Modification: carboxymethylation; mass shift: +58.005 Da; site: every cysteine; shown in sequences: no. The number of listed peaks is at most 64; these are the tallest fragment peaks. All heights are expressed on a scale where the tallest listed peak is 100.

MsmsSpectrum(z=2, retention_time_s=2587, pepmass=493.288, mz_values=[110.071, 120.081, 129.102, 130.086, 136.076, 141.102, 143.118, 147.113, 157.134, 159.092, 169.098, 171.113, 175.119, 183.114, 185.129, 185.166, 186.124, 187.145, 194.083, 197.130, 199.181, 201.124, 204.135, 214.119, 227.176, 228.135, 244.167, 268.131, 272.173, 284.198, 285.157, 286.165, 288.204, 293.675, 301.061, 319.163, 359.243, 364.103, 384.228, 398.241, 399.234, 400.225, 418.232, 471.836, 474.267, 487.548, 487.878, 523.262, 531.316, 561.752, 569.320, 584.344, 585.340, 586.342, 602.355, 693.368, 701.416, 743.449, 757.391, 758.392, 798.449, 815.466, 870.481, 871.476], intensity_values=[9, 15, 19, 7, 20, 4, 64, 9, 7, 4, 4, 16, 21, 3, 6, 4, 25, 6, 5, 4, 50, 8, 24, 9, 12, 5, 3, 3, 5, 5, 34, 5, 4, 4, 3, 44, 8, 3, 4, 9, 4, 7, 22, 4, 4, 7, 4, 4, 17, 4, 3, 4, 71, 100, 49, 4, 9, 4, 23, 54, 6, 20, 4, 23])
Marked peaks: 147.11: y1 +K, 204.14: y2 +G, 319.16: y3 +N[+0.9840], 418.23: y4 +V, 531.32: y5 +L, 602.36: y6 +A, 815.47: y8 +NV, 171.11: b2 +GI, 285.16: b3 +N, 384.23: b4 +V, 129.10: y1-18, 130.09: y1-17, 186.12: y2-18, 268.13: b3-17, 143.12: a2, 284.20: internal VAL, 398.24: internal INVA
Assignment: GINVALVN[+0.9840]GK - 99%
Backbone bonds with an ion: 8 of 9
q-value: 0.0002
Measured neutral mass: 984.561 Da
Order not fixed by the main ion series: G1-I2

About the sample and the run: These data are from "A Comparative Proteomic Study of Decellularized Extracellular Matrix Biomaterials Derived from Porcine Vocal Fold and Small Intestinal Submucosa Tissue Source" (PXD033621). Biological source: Sus scrofa. The sample: material: vocal fold; treatment: decellularized. Digestion was done with trypsin. Analysis was carried out on Orbitrap Fusion.